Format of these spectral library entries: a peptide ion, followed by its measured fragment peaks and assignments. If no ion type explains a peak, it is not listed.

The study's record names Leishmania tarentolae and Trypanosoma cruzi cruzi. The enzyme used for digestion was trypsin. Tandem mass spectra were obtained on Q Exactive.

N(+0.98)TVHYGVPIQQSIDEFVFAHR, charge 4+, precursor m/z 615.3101
175.119: 351 (y1)
183.149: 336 (internal PI-CO)
211.144: 132 (internal PI)
216.098: 53 (internal QS)
217.083: 66 (b2)
245.077: 196 (internal DE)
257.124: 98 (internal QQ)
312.178: 224 (y2)
316.150: 93 (b3)
339.203: 97 (internal PIQ)
383.214: 336 (y3)
425.211: 75 (a4)
453.209: 154 (b4)
457.222: 84 (internal VHYG)
530.284: 692 (y4)
629.352: 359 (y5)
673.292: 271 (b6)
772.363: 999 (b7)
776.423: 167 (y6)
905.467: 126 (y7)
982.496: 143 (b9)
1020.493: 370 (y8)
1133.574: 159 (y9)
1220.611: 146 (y10)
Conf.: 95%

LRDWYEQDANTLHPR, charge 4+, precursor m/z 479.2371
136.076: 782 (imm(Y))
159.092: 92 (imm(W))
175.119: 266 (y1)
253.165: 97 (b2-NH3)
272.172: 999 (y2)
385.218: 263 (b3)
409.229: 347 (y3)
522.315: 154 (y4)
571.302: 275 (b4)
623.364: 174 (y5)
706.364: 112 (a5)
734.359: 258 (b5)
863.401: 109 (b6)
Conf.: 99%